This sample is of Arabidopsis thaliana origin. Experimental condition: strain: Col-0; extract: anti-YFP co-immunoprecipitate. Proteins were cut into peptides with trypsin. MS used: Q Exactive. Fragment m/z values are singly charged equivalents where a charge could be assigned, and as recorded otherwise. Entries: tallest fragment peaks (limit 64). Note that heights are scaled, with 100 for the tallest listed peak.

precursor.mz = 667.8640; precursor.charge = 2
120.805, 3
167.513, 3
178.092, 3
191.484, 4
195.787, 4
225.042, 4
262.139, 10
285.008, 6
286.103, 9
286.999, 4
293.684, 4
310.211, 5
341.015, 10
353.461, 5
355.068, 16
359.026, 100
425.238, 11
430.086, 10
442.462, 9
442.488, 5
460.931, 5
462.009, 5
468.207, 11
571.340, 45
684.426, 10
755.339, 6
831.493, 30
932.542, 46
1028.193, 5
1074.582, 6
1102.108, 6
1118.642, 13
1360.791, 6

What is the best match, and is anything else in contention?
- ESSVTFLPVIDK - secure

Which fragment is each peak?
932.54 = y8, 571.34 = y5, 831.49 = y7, 1118.64 = y10, 425.24 = internal PVID, 262.14 = y2, 684.43 = y6, 286.10 = b3-H2O, 310.21 = internal LPV

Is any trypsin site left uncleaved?
None.

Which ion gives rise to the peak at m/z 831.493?
Assignment for m/z 831.493: y7, i.e. the last 7 residues (FLPVIDK), charge 1+.

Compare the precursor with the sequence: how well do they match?
With a calculated m/z of 667.8637, the error comes to +0.4 ppm.